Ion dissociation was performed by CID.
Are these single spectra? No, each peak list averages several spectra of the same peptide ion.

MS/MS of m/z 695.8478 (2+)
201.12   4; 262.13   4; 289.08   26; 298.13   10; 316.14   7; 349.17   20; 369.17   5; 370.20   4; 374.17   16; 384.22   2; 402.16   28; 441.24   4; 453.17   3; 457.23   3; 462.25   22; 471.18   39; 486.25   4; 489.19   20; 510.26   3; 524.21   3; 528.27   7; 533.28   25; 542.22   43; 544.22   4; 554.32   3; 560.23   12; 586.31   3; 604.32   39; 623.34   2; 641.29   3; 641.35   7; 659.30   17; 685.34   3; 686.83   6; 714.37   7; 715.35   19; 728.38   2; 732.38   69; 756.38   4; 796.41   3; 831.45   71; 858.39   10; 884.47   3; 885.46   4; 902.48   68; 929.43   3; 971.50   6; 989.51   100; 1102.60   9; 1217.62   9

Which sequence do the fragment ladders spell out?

Converting the precursor at m/z 695.8478 (2+) to neutral mass gives 1389.681 Da.

y series, reading in from the C-terminus, initial value water plus a proton (19.018):
y2 262.13: +243.11 = a gap that could be D + K, or G + W
y3 349.17: +87.04 = S
y4 462.25: +113.08 = L/I
y5 533.28: +71.03 = A
y6 604.32: +71.04 = A
y7 732.38: +128.06 = Q
y8 831.45: +99.07 = V
y9 902.48: +71.03 = A
y10 989.51: +87.03 = S
y11 1102.60: +113.09 = L/I
y12 1217.62: +115.02 = D
From: last y ion; to: whole peptide (MH+); difference: 173.07 = M with the terminal +42.01

b ladder, read from the N-terminal end, beginning with a proton (1.007):
b ion 289.08: +288.07 = a gap that this step does not resolve
b ion 402.16: +113.08 = L/I
b ion 489.19: +87.03 = S
b ion 560.23: +71.04 = A
b ion 659.30: +99.07 = V
b ion 858.39: +199.09 = a gap that could be A + Q
b ion 929.43: +71.04 = A

These steps get as far as (ac)-MDLSAVQAALS<gap 243.11>, leaving the gaps open. L is written for L/I.

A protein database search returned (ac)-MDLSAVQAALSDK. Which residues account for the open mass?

243.11: DK, 243.122 by calculation
Its calculated mass is 1389.681 Da, and the precursor gives 1389.681.

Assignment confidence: confident
Fragment assignments:
201.12  int. LS
262.13  y2
289.08  b2
298.13  int. DLS-H2O
316.14  int. DLS
349.17  y3
370.20  int. AVQA
374.17  a3
384.22  int. QAAL
402.16  b3
462.25  y4
471.18  b4-H2O
486.25  y10-H2O++
489.19  b4
533.28  y5
542.22  b5-H2O
560.23  b5
586.31  y6-H2O
604.32  y6
641.29  b6-H2O
659.30  b6
686.83  precursor-H2O++
714.37  y7-H2O
715.35  y7-NH3
732.38  y7
831.45  y8
858.39  b8
884.47  y9-H2O
885.46  y9-NH3
902.48  y9
929.43  b9
971.50  y10-H2O
989.51  y10
1102.60  y11
1217.62  y12